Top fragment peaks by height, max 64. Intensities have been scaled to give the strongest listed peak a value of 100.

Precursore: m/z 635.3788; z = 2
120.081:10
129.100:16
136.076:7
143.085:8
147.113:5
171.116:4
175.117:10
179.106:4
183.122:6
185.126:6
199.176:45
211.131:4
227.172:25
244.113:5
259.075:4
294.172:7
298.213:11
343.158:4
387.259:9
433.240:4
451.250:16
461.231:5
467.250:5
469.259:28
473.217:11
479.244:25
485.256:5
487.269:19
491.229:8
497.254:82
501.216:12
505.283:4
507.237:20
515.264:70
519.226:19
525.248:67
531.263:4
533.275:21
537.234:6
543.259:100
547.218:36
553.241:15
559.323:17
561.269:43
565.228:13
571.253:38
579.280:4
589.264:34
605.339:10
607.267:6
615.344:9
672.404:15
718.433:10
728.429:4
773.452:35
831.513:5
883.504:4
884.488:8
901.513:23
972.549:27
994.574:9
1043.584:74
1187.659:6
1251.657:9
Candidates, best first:
1. LIAAQTLGDLVR (prob. 80%)
2. IIAAQTLGDLVR (prob. 20%)
I/L variants: identical fragment masses.
Neutral mass: 1268.743 Da
Annotation (top candidate): y1 at 175.117; b3 at 298.213; y5 at 559.323; y6 at 672.404; y7 at 773.452; y8-17 at 884.488; y8 at 901.513; y9 at 972.549; y10 at 1043.584

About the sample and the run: Digestion of the proteins employed trypsin.